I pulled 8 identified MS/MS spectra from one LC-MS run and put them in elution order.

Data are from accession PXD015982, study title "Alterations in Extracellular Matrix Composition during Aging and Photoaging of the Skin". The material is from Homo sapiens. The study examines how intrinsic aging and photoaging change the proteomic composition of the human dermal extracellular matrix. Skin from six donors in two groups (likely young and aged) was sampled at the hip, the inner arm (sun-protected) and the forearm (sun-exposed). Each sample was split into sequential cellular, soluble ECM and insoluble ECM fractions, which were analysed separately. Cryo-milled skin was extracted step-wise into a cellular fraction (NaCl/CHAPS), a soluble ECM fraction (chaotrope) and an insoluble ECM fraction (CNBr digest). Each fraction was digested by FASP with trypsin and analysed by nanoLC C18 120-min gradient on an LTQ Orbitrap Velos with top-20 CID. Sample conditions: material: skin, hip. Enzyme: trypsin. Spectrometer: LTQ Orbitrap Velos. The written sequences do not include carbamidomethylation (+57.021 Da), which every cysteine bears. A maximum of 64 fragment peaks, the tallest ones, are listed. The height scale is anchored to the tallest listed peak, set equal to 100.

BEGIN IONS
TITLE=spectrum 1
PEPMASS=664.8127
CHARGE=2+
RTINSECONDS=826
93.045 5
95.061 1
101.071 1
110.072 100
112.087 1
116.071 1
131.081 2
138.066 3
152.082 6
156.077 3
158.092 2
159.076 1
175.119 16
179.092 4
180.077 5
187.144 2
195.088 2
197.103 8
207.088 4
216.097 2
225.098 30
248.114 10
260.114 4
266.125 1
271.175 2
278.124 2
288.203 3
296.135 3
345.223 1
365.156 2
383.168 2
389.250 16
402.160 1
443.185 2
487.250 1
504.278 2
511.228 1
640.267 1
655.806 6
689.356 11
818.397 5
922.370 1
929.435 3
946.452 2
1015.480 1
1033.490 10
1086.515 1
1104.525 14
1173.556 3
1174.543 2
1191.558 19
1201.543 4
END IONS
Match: HSASQEGQDTIR 99%
Elemental formula: C52H85N19O22
Matched intensity: 83%
Taxon: Homo sapiens
Peak annotations:
175.119  y1
288.203  y2
389.250  y3
504.278  y4
689.356  y6
818.397  y7
946.452  y8
1033.490  y9
1104.525  y10
1191.558  y11
225.098  b2
296.135  b3
383.168  b4
511.228  b5
640.267  b6
158.092  y1-17
271.175  y2-17
487.250  y4-17
929.435  y8-17
1015.480  y9-18
1086.515  y10-18
1173.556  y11-18
207.088  b2-18
278.124  b3-18
365.156  b4-18
922.370  b9-18
197.103  a2
655.806  precursor-18^2
131.081  internal SA-28
159.076  internal SA
216.097  internal SQ
402.160  internal SQEG
443.185  internal QEGQ
101.071  imm Q
110.072  imm H
112.087  imm R-17

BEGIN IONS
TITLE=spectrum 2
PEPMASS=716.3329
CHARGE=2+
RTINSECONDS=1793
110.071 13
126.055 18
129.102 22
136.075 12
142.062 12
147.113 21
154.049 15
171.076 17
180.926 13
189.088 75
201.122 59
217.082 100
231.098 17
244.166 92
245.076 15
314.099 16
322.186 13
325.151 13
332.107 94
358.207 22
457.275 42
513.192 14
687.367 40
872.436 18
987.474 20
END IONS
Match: SEDLDNATEVNPK 99%
Elemental formula: C58H94N16O26
Matched intensity: 75%
Taxon: Homo sapiens
Peak annotations:
147.113  y1
244.166  y2
358.207  y3
457.275  y4
687.367  y6
872.436  y8
987.474  y9
217.082  b2
332.107  b3
129.102  y1-18
314.099  b3-18
189.088  a2
231.098  internal TE
245.076  internal ED

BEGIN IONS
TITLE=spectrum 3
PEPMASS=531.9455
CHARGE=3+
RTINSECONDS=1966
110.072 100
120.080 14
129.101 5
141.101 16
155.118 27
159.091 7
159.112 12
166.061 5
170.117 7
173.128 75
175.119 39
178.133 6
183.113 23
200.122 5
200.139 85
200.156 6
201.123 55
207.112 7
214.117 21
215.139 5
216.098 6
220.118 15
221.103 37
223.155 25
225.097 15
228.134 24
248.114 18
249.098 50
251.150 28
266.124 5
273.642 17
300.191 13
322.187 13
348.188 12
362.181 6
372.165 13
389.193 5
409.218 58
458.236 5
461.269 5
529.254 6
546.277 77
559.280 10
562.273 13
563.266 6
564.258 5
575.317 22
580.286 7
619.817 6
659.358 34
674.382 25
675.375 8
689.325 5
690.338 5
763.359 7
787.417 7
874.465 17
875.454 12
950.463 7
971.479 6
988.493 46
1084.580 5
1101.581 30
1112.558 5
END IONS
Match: NIQHLNSQIHSFR 99%
Elemental formula: C69H108N24O20
Matched intensity: 52%
Taxon: Homo sapiens
Peak annotations:
175.119  y1
322.187  y2
409.218  y3
546.277  y4
273.642  y4^2
659.358  y5
787.417  y6
988.493  y8
1101.581  y9
619.817  y10^2
228.134  b2
529.254  y4-17
200.139  a2
216.098  internal SQ
223.155  internal HL-28
225.097  internal HS
251.150  internal HL
266.124  internal QH
372.165  internal HSF
110.072  imm H
120.080  imm F

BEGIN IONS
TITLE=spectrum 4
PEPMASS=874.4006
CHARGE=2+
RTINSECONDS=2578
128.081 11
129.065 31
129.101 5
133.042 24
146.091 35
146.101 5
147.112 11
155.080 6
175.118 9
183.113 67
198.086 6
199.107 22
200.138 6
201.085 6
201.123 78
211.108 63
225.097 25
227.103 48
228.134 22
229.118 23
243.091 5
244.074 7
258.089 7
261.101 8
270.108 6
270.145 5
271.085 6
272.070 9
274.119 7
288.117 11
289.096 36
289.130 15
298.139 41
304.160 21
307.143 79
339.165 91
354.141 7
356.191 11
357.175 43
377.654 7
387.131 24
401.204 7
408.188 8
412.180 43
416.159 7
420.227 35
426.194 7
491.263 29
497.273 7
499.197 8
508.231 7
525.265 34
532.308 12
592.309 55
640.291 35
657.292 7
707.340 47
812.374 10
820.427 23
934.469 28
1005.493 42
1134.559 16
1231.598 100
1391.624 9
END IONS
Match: EVQCPEANIDTALCK 99%
Elemental formula: C71H118N20O27S2
Matched intensity: 78%
Taxon: Homo sapiens
Peak annotations:
147.112  y1
307.143  y2
420.227  y3
491.263  y4
592.309  y5
707.340  y6
820.427  y7
934.469  y8
1005.493  y9
1134.559  y10
1231.598  y11
1391.624  y12
229.118  b2
357.175  b3
129.101  y1-18
289.130  y2-18
211.108  b2-18
339.165  b3-18
499.197  b4-18
201.123  a2
199.107  internal PE-28
200.138  internal VQ-28
201.085  internal EA
227.103  internal PE
228.134  internal VQ
258.089  internal CP
261.101  internal QC-28
270.108  internal DTA-18
274.119  internal LC
288.117  internal DTA
289.096  internal QC
298.139  internal PEA
387.131  internal CPE
401.204  internal IDTA
412.180  internal PEAN
525.265  internal PEANI
640.291  internal PEANID
133.042  imm C(cam)

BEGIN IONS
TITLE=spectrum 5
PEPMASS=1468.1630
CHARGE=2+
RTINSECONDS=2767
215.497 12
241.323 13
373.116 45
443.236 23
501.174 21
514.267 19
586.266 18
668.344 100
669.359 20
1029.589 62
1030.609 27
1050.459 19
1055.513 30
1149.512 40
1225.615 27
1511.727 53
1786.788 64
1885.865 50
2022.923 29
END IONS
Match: LGEPCDQLHVCDASQGLVCQPGAGPGGR 90%
Elemental formula: C119H191N39O42S3
Matched intensity: 71%
Taxon: Homo sapiens
Peak annotations:
443.236  y5
514.267  y6
668.344  y8
1055.513  y11
1225.615  y13
1511.727  y16
1786.788  y18
1885.865  y19
2022.923  y20
1050.459  b9
373.116  internal PCD
501.174  internal PCDQ

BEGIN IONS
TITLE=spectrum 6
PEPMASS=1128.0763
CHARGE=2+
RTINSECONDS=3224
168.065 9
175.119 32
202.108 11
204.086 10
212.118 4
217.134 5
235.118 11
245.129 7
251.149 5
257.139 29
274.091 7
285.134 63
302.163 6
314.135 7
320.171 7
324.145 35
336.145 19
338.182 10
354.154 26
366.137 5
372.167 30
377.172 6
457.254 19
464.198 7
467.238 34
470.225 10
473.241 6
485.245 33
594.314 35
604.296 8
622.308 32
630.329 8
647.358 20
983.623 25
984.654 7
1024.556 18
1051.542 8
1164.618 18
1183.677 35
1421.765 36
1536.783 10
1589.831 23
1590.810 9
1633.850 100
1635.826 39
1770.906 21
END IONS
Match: HFSIHPDTGVITTTTPFLDR 99%
Elemental formula: C102H155N27O31
Matched intensity: 70%
Taxon: Homo sapiens
Peak annotations:
175.119  y1
647.358  y5
1051.542  y9
1164.618  y10
1421.765  y13
1536.783  y14
1633.850  y15
1770.906  y16
285.134  b2
372.167  b3
485.245  b4
622.308  b5
630.329  y5-17
354.154  b3-18
467.238  b4-18
604.296  b5-18
1590.810  b15-18
257.139  a2
457.254  a4
594.314  a5
217.134  internal PF-28
235.118  internal HP
245.129  internal PF
251.149  internal IH
314.135  internal PDT
320.171  internal SIH-18
338.182  internal SIH
470.225  internal PDTGV
473.241  internal PFLD

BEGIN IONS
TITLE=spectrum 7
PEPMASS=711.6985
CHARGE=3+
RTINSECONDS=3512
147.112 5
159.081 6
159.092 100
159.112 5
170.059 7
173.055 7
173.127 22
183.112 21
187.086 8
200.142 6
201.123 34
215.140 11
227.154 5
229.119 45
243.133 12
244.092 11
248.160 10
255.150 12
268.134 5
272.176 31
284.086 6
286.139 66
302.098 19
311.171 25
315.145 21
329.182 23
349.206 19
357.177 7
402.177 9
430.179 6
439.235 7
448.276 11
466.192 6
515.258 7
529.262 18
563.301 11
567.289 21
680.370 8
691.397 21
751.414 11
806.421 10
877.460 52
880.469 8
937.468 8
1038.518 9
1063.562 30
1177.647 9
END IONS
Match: LDGAWLEGDLSVADKDVTTK 90%
Elemental formula: C93H149N23O34
Matched intensity: 66%
Taxon: Homo sapiens
Peak annotations:
147.112  y1
248.160  y2
349.206  y3
448.276  y4
563.301  y5
691.397  y6
806.421  y7
877.460  y8
439.235  y8^2
1063.562  y10
229.119  b2
286.139  b3
357.177  b4
201.123  a2
329.182  a4
173.055  internal DG
215.140  internal LE-28
243.133  internal LE
244.092  internal DGA
284.086  internal EGD-18
302.098  internal EGD
315.145  internal GAW
159.092  imm W

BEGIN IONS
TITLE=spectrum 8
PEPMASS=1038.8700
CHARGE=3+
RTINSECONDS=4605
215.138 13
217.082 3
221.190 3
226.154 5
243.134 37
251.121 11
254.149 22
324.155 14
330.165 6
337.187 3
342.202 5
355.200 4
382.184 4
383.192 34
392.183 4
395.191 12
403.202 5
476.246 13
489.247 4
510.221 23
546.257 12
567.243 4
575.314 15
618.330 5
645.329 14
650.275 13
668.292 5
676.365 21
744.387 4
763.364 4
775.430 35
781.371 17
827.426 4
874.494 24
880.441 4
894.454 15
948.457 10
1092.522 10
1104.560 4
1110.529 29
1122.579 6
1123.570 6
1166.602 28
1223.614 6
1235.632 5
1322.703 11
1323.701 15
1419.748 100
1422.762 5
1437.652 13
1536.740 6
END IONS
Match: LEVPPEADGTLLTDLMPGVEYVVTVTAER 90%
Elemental formula: C138H224N32O47S
Matched intensity: 68%
Taxon: Homo sapiens
Peak annotations:
476.246  y4
575.314  y5
676.365  y6
775.430  y7
874.494  y8
1166.602  y10
1322.703  y12
1419.748  y13
243.134  b2
342.202  b3
1104.560  b11-18
215.138  a2
217.082  internal TD
254.149  internal PGV
324.155  internal PPE
330.165  internal LTD
383.192  internal PGVE
392.183  internal VEY
395.191  internal PPEA
510.221  internal PPEAD
546.257  internal PGVEY
567.243  internal PPEADG
1323.701  y12+i